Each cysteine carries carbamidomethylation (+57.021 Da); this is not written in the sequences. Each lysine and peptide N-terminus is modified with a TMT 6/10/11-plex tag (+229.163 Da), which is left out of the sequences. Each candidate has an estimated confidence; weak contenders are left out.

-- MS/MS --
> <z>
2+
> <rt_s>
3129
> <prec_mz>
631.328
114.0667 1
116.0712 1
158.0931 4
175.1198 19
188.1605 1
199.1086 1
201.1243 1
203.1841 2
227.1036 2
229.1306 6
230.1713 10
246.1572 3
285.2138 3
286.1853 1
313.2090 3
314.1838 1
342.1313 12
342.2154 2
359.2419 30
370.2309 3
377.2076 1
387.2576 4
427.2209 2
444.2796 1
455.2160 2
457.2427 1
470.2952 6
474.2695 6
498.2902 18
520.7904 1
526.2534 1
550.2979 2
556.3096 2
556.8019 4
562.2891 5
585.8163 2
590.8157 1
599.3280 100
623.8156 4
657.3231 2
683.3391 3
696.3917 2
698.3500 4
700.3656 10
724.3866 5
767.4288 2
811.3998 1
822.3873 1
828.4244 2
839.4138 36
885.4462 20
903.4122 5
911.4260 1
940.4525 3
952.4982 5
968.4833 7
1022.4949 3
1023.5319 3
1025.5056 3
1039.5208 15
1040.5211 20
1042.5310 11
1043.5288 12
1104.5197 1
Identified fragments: [(175.1198, "y1"), (246.1572, "y2"), (359.2419, "y3"), (474.2695, "y4"), (700.3656, "y6"), (828.4244, "y7"), (885.4462, "y8"), (377.2076, "b1"), (562.2891, "b3"), (903.4122, "b6"), (158.0931, "y1-17"), (229.1306, "y2-17"), (342.2154, "y3-17"), (457.2427, "y4-17"), (683.3391, "y6-17"), (811.3998, "y7-17"), (370.2309, "b2-64"), (498.2902, "b3-64"), (724.3866, "b5-64"), (839.4138, "b6-64"), (952.4982, "b7-64"), (1023.5319, "b8-64"), (599.3280, "precursor-64(2+)"), (342.1313, "internal-PED"), (455.2160, "internal-PEDI"), (526.2534, "internal-PEDIA"), (230.1713, "cleaved tag")]
Peptide call: M[Oxidation]GQPEDIAR - 99%
Modifications: oxidation on M1
Formula: C49[13C]4H89N14[15N]O18S
Monoisotopic mass: 1260.6335 Da
Share of listed intensity explained: 70%
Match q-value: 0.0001
Species: Desulfitobacterium hafniense

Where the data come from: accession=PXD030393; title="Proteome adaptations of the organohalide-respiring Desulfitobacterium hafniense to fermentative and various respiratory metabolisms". The sample was sourced from Desulfitobacterium hafniense DCB-2. Desulfitobacterium hafniense strain DCB-2 was grown in six conditions (pyruvate fermentation and five respiratory combinations of electron donors: pyruvate, lactate, H2; and acceptors: fumarate, the organohalide 3-chloro-4-hydroxyphenylacetate) to identify proteins linked to each energy metabolism. Triplicate cultures (18 samples) were split over two TMT10plex sets with a pooled bridge channel, each set fractionated into 12 OFF-Gel fractions. Sample conditions: strain: DCB-2; material: cells; extract: OFF-Gel peptide fraction; fraction: 01. Peptides were produced with trypsin as the protease. The peptide ions were fragmented by HCD; the mass spectrometer was Orbitrap Fusion Lumos.